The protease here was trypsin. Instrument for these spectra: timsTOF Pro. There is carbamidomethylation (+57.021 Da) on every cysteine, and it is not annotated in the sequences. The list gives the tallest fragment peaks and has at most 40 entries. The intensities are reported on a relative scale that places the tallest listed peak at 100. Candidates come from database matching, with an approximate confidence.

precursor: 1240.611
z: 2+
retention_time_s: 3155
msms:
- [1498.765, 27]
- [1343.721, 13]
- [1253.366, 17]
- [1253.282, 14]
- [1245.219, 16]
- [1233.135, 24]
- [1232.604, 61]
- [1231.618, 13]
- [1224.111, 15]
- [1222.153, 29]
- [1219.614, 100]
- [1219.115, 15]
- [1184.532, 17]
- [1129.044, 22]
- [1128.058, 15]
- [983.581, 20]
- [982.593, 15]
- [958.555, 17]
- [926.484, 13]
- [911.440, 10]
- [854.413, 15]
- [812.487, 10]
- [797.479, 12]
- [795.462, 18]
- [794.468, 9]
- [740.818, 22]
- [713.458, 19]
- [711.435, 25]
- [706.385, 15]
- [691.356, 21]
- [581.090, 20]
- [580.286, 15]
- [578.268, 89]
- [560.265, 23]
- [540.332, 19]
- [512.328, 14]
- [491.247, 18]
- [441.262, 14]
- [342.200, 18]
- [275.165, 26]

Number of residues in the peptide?
Number of residues: 23.

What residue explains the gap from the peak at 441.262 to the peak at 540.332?
Here the gap is 99.070, a match for valine (V) with its residue mass of 99.068.

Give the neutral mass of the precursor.
That works out to 2479.207 Da: (m/z − 1.00728) × 2.

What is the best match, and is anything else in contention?
#1 IIDVVK[+43.0058]TGIEQGSDAGYLSESQK (high)

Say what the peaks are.
ion	m/z
y2	275.165
y4	491.247
y5	578.268
y6	691.356
y7	854.413
y8	911.440
y11	1184.532
b3	342.200
b4	441.262
b5	540.332
b6	711.435
b7	812.487
b9	982.593
b14	1498.765
y5-H2O	560.265
y14-H2O^2	740.818
b7-H2O	794.468
b7-NH3	795.462
prec-H2O^2	1231.618

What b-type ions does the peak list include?
b3, b4, b5, b6, b7, b9 and b14.

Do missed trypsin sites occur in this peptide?
No site was missed.

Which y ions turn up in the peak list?
y2, y4, y5, y6, y7, y8 and y11.

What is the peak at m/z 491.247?
The signal at m/z 491.247 is annotated y4: the last 4 residues (ESQK), charge 1+.